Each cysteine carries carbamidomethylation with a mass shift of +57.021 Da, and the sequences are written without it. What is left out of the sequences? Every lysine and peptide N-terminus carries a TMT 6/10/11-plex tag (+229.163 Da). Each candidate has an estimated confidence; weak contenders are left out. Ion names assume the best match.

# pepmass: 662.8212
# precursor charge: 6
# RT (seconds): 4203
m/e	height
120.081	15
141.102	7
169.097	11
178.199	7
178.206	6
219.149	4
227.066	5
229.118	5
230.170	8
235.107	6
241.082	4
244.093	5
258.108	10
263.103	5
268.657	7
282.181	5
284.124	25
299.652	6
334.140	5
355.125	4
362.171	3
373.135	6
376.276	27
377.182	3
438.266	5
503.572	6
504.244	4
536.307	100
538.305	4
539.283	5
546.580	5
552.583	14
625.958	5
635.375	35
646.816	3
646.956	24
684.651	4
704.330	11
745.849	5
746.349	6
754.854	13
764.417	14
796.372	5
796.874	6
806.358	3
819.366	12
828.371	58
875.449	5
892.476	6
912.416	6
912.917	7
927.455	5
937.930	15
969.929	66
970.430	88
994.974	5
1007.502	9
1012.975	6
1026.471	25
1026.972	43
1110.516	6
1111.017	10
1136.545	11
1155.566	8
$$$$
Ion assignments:
m/z 120.081: imm F
m/z 141.102: int(PA-CO)
m/z 169.097: int(PA)
m/z 229.118: int(EV)
m/z 230.170: intact tag
m/z 235.107: int(DF-CO)
m/z 244.093: int(DQ)
m/z 258.108: int(QE)
m/z 263.103: int(DF)
m/z 268.657: y2++
m/z 282.181: int(LPA)
m/z 284.124: int(PAD)
m/z 299.652: b3++
m/z 334.140: int(ADF)
m/z 355.125: int(EDQ-H2O)
m/z 362.171: int(DFV)
m/z 373.135: int(EDQ)
m/z 376.276: y1
m/z 438.266: b2
m/z 503.572: b11+++
m/z 536.307: y2
m/z 539.283: int(PAIAAD)
m/z 552.583: b12+++
m/z 635.375: y3
m/z 646.816: b9++
m/z 646.956: b15+++
m/z 684.651: b16+++
m/z 704.330: b10++
m/z 745.849: b11-H2O++
m/z 746.349: b11-H2O++ M+1
m/z 754.854: b11++
m/z 764.417: y4
m/z 819.366: b12-H2O++
m/z 828.371: b12++
m/z 875.449: y5-NH3
m/z 892.476: y5
m/z 912.416: b14++
m/z 912.917: b14++ M+1
m/z 927.455: b6
m/z 969.929: b15++
m/z 970.430: b15++ M+1
m/z 1007.502: y6
m/z 1026.471: b16++
m/z 1026.972: b16++ M+1
m/z 1110.516: b18++
m/z 1111.017: b18++ M+1
m/z 1136.545: y7
m/z 1155.566: b8
Best candidate: AHCLSEVEHDTM[+15.9949]PADLPAIAADFVEDQEVCK [99%]
Formula: C164[13C]8H269N41[15N]2O58S3 | Matched intensity: 90% | From protein: Albumin (Alb, P07724) | Residues: 311-341

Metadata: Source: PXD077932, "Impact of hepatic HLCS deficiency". The biological material was derived from Mus musculus. The sample: run type: fraction series; material: liver; genotype: Hlcs floxed; time: 24 h fasted; tmt mix: eGFP-injected control and iCre-injected Hlcs liver knockout; fraction: 19. Protease: trypsin. Recorded with HCD fragmentation (instrument: Orbitrap Fusion Lumos).